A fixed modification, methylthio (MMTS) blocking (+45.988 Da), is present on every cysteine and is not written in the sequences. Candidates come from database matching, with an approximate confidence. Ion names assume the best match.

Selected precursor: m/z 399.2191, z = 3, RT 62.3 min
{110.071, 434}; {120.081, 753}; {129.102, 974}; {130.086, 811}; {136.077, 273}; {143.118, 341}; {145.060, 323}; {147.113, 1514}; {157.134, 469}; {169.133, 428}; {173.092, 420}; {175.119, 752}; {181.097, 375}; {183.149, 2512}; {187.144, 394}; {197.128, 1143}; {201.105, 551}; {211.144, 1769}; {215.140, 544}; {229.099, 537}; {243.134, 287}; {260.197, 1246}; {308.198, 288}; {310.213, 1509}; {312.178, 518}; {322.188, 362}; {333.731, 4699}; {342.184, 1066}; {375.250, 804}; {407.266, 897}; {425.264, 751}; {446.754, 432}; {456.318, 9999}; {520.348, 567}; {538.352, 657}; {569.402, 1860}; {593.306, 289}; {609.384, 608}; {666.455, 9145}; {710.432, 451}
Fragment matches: {"175.12": "y1+ +R", "312.18": "y2+ +H", "425.26": "y3+ +L", "538.35": "y4+ +L", "609.38": "y5+ +A", "710.43": "y6+ +T", "446.75": "y8-H2O++", "145.06": "a2+", "110.07": "immonium H"}
Interpretation: DGLEATALLHR
Probability correct: 90%
Modifications: none; Elemental formula: C51H86N16O17; Calculated mass: 1194.6357 Da; Error: -0.2 ppm; Cleavages seen: 6 of 10; From protein: Plexin-B2 (Plxnb2, A6K7K6); Measured neutral mass: 1194.635 Da; Order not shown by the fragments: D1-A5
Looks chimeric with: MPIPVIK (2+), giving y1+ 147.11, b2+ 229.10, y2+ 260.20, b3+ 342.18, y4+ 456.32, y5+ 569.40, y6+ 666.46

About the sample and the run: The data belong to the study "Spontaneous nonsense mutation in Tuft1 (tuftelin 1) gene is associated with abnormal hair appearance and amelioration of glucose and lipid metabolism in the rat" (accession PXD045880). Material from Rattus norvegicus was analysed. Conditions of this sample: strain: BXH6 recombinant inbred; material: liver; genotype: Tuft1 nonsense mutant. Peptides were produced with trypsin as the protease. Fragment spectra were generated by HCD and measured on Orbitrap Exploris 480.